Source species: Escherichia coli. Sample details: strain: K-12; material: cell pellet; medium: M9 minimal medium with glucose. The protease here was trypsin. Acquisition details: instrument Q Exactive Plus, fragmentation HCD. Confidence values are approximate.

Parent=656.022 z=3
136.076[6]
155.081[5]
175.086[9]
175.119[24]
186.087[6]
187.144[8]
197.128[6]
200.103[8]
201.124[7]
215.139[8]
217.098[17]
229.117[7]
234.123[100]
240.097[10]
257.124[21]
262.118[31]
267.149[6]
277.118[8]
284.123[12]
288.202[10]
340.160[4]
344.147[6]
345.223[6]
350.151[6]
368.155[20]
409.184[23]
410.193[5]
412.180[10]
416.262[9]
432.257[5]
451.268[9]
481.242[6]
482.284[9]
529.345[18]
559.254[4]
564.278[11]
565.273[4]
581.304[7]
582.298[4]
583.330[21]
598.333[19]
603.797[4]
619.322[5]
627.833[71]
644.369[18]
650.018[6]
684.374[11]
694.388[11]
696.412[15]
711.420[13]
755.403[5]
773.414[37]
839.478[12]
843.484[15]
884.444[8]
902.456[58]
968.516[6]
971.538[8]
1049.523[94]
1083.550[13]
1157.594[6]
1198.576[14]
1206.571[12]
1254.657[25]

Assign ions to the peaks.
y1 +R (175.119), y3 +AV (345.223), y4 +H (482.284), y5 +T (583.330), y6 +L (696.412), y7 +F (843.484), y8 +Q (971.538), y11 +PGE (1254.657), y11 2+ (627.833), y12 2+ +L (684.374), b2 +QG (186.087), b3 +A (257.124), y9-NH3 (1083.550), y11-NH3 2+ (619.322), b3-NH3 (240.097), b4-NH3 (368.155), b5-NH3 (481.242), b6-H2O (581.304), b7-H2O (694.388), parent-H2O 3+ (650.018), internal-PGE (284.123), internal-PGEQ (412.180), internal-PGEQF (559.254)

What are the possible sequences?
QGAQLTLPGEQFLTHAVR
Reliability: high
Probable co-eluting peptide: NFFEEDLQIR (2+), giving b2 (262.118), y2 (288.202), b3 (409.184), y3 (416.262), y4 (529.345), y5 (644.369), y6 (773.414), y7 (902.456), y8 (1049.523)